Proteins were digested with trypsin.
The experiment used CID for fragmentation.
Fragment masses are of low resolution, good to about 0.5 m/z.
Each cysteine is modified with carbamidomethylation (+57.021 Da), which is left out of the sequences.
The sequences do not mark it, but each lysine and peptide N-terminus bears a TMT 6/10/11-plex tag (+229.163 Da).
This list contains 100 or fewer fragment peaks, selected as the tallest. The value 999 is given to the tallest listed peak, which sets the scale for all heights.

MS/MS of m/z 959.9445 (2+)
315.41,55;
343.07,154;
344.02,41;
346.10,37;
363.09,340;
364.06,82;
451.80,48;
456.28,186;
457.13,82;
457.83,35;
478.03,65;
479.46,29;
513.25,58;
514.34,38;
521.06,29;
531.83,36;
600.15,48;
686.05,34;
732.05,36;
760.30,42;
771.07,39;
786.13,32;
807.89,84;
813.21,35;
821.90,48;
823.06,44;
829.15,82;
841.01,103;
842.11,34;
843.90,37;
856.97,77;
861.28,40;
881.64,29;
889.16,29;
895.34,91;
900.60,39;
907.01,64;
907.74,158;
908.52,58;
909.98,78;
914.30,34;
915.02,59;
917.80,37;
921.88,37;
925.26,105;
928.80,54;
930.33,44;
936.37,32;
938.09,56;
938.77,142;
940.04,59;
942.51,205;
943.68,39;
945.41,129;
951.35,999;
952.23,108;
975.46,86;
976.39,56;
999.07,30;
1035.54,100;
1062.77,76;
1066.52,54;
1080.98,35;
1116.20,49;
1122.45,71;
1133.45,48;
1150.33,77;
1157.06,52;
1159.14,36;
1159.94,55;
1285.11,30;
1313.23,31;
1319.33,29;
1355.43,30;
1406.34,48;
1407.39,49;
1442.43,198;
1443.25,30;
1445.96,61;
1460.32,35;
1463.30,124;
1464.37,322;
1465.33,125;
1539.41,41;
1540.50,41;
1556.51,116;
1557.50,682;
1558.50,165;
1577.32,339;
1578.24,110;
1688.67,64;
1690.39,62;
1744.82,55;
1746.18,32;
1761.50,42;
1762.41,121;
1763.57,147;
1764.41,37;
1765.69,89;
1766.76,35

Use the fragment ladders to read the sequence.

Since the precursor at m/z 959.9445 has charge 2+, its neutral mass is 1917.874 Da.

Starting from water plus a proton (19.018), the y series reads from the C-terminus:
y ion 363.09: +344.07 = a gap (residues unknown)
y ion 478.03: +114.94 = D
y ion 1319.33: +841.30 = a gap (residues unknown)
y ion 1406.34: +87.01 = S
y ion 1463.30: +56.96 = G
Taking the last y ion from MH+ leaves 455.58 = a gap, perhaps E + P, or L/I + L/I, after taking off the terminal +229.16

b ladder, read from the N-terminal end, beginning with a proton (1.007):
b1 343.07: +342.06 = L/I with the terminal +229.16
b2 456.28: +113.21 = L/I
b3 513.25: +56.97 = G
b4 600.15: +86.90 = S
b5 760.30: +160.15 = C(+57.02)
b6 861.28: +100.98 = T
b7 975.46: +114.18 = N
b ion 1556.51: +581.05 = a gap (residues unknown)
b ion 1744.82: +188.31 = a gap, perhaps G + M, or S + T
Mass difference, last b ion to MH+ minus H2O: 156.05 = R

Across the two ladders, b 975.46 to the complement of y 478.03: 466.40 = a gap (residues unknown)

What the steps support is LLGSCTN<466.40>D<188.31>R; they leave the rest open. L is written for L/I.

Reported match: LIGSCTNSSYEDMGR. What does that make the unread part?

466.40: SSYE, 466.170 by calculation
188.31: MG, 188.062 by calculation
Peptide mass: 1917.876 Da (calculated).

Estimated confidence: 99%
Marked peaks: b1 343.07, y3 363.09, y3+i 364.06, b2 456.28, y4 478.03, b3 513.25, b4 600.15, b5 760.30, b6 861.28, b7 975.46, b7+i 976.39, y11 1319.33, y12 1406.34, y12+i 1407.39, y13 1463.30, b12 1556.51, b14 1744.82